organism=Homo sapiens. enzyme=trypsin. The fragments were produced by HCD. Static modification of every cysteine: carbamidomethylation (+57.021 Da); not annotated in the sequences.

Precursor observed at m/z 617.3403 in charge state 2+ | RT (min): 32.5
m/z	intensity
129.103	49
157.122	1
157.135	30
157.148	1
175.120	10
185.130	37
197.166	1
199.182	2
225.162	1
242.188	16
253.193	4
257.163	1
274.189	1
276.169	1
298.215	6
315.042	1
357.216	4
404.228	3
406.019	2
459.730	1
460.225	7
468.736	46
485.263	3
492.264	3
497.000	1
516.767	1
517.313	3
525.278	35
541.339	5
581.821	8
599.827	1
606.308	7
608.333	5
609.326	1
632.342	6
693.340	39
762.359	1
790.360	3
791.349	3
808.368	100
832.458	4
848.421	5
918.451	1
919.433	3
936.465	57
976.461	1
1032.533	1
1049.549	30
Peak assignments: 175.120: y1 +R; 274.189: y2 +V; 492.264: y4 +SM; 606.308: y5 +N; 693.340: y6 +S; 808.368: y7 +D; 936.465: y8 +K; 468.736: y8++; 1049.549: y9 +L; 525.278: y9++; 581.821: y10++ +L; 185.130: b2 +AL; 298.215: b3 +L; 541.339: b5 +KD; 257.163: y2-NH3; 790.360: y7-H2O; 791.349: y7-NH3; 918.451: y8-H2O; 919.433: y8-NH3; 459.730: y8-H2O++; 460.225: y8-NH3++; 516.767: y9-NH3++; 157.135: a2; 608.333: parent-H2O++; 242.188: internal LK; 357.216: internal LKD
Sequences that fit:
1) ALLKDSNSMVR 0.99
PTMs: none
Monoisotopic mass: 1232.6547 Da
Matched intensity: 83%
Taxon: Homo sapiens
Observed mass: 1232.666 Da
Stretches of unproven order: S8-M9